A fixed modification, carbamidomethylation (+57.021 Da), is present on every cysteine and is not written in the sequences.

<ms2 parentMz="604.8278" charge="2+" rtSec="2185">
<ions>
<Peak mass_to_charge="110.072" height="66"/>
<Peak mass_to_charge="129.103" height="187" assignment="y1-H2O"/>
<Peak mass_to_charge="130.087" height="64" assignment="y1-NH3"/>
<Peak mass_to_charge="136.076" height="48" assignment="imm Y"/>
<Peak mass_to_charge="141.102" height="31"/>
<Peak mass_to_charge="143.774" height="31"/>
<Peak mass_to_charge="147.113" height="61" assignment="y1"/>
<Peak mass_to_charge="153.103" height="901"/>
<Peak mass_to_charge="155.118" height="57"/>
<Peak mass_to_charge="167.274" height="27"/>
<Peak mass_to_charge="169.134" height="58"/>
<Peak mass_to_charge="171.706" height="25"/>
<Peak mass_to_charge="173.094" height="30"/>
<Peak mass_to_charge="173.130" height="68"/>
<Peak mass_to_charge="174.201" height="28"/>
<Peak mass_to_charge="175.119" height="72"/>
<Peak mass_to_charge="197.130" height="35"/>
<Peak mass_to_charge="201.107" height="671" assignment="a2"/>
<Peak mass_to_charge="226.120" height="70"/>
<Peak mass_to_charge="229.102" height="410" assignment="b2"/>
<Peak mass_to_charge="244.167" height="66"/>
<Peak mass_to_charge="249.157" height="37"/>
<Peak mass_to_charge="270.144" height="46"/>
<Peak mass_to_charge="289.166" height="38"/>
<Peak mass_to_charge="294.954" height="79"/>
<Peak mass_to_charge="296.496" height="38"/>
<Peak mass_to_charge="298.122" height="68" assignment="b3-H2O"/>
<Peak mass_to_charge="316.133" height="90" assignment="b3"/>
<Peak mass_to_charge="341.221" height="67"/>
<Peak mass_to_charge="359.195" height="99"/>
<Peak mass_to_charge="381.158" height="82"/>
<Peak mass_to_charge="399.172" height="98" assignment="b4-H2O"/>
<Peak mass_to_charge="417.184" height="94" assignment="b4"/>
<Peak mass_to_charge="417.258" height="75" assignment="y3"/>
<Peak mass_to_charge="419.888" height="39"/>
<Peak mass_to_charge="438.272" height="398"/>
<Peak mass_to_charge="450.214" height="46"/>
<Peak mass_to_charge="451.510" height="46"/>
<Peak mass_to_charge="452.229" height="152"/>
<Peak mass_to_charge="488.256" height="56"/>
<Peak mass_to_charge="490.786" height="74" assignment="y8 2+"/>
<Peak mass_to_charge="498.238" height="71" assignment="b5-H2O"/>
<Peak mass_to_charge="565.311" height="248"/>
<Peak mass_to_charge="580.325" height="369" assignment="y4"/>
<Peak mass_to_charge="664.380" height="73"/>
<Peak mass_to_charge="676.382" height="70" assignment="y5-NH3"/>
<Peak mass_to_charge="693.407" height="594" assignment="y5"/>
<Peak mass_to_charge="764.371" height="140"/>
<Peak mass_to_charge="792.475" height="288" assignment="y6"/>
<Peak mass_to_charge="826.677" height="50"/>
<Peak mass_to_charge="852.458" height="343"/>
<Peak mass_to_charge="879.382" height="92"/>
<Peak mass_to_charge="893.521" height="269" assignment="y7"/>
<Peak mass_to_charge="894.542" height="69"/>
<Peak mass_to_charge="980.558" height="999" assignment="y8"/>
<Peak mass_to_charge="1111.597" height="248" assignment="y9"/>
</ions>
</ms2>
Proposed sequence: PMSTVLYNRK [high]
Modifications: none
Formula: C53H89N15O15S
Calculated mass: 1207.6383 Da
Cleavages seen: 8 of 9
Organism: Homo sapiens
Neutral mass: 1207.641 Da
Residues whose order the peaks leave open: N8-R9

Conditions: In terms of species, the sample is from Homo sapiens. Fragmented by HCD.